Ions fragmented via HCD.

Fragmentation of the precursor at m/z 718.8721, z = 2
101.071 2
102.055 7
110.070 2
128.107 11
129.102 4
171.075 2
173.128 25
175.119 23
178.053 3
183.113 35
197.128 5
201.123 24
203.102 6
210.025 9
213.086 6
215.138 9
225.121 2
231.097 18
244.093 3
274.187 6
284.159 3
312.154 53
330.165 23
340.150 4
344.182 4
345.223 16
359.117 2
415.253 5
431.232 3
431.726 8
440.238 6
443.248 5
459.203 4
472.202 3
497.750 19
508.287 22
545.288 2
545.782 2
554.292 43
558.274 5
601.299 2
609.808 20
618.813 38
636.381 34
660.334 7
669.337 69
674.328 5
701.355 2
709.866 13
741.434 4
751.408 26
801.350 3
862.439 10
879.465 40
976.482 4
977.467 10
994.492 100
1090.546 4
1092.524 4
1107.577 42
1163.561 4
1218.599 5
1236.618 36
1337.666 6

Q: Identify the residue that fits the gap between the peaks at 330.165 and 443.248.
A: The match is leucine or isoleucine (L/I): gap 113.083, residue mass 113.084.

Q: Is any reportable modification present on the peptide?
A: No modification to report.

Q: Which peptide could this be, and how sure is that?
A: VTEIDQDKYAVR
Estimated probability: 0.99

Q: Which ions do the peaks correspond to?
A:
101.07  immonium Q
102.06  immonium E
173.13  a2
175.12  y1
183.11  b2-H2O
201.12  b2
203.10  internal TE-CO
213.09  internal TE-H2O
231.10  internal TE
244.09  internal DQ
274.19  y2
312.15  b3-H2O
330.17  b3
344.18  internal TEI
345.22  y3
359.12  internal DQD
415.25  a4
431.23  y7-H2O 2+
431.73  y7-NH3 2+
440.24  y7 2+
443.25  b4
472.20  internal IDQD
497.75  y8 2+
508.29  y4
545.29  y9-H2O 2+
545.78  y9-NH3 2+
554.29  y9 2+
558.27  b5
609.81  y10-H2O 2+
618.81  y10 2+
636.38  y5
660.33  y11-H2O 2+
669.34  y11 2+
709.87  prec-H2O 2+
751.41  y6
862.44  y7-NH3
879.47  y7
976.48  y8-H2O
977.47  y8-NH3
994.49  y8
1090.55  y9-NH3
1092.52  b9
1107.58  y9
1163.56  b10
1218.60  y10-H2O
1236.62  y10
1337.67  y11

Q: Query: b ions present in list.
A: b2, b3, b4, b5, b9 and b10.

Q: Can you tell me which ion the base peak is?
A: The peak at m/z 994.492 belongs to y8, i.e. the last 8 residues (DQDKYAVR), charge 1+.

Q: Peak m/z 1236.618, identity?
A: m/z 1236.618 is due to y10, that is, the last 10 residues (EIDQDKYAVR), charge 1+.

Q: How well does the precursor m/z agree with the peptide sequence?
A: Calc. m/z 718.8726, error -0.7 ppm.